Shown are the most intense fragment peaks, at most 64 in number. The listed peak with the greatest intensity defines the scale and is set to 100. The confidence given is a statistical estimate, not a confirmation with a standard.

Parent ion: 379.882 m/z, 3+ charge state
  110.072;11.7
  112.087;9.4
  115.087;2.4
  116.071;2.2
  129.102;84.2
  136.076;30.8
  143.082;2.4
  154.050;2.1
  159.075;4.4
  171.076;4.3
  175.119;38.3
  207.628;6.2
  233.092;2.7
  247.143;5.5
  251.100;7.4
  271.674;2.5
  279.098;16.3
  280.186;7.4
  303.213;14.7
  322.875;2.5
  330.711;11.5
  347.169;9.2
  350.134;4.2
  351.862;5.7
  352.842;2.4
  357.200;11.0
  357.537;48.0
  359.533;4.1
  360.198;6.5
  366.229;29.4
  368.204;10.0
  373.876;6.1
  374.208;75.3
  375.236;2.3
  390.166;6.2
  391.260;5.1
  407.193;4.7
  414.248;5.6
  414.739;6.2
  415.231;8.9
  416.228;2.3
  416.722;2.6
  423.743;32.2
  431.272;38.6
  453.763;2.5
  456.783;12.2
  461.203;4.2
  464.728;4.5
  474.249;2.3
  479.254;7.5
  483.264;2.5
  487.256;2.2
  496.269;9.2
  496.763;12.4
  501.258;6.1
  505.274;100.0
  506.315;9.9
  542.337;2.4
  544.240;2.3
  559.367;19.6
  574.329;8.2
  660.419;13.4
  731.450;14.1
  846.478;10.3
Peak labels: y1 +R (175.119) | y2 +K (303.213) | y3 +Q (431.272) | y4 +K (559.367) | y4 2+ (280.186) | y5 +T (660.419) | y5 2+ (330.711) | y6 +A (731.450) | y6 2+ (366.229) | y7 +D (846.478) | y7 2+ (423.743) | y8 2+ +Y (505.274) | b3 +KYD (407.193) | y3-NH3 (414.248) | y3-NH3 2+ (207.628) | y4-NH3 (542.337) | y4-NH3 2+ (271.674) | y7-H2O 2+ (414.739) | y7-NH3 2+ (415.231) | y8-H2O 2+ (496.269) | y8-NH3 2+ (496.763) | b3-NH3 (390.166) | b4-NH3 (461.203) | parent-H2O 3+ (373.876) | parent-NH3 3+ (374.208) | internal YD (279.098) | internal YDA (350.134) | imm R-NH3 (112.087) | imm Y (136.076)
Best hit: KYDATKQKR (near certain, 99%)
Mods: none; Intensity explained: 64%; Observed mass: 1136.624 Da; Order taken from the database: none

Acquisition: Organism of origin: Homo sapiens. Recorded for this sample: strain: HCC1143; material: cells; extract: HLA class I bound peptides (immunoprecipitation); method: Q Exactive. Spectra were acquired by HCD fragmentation.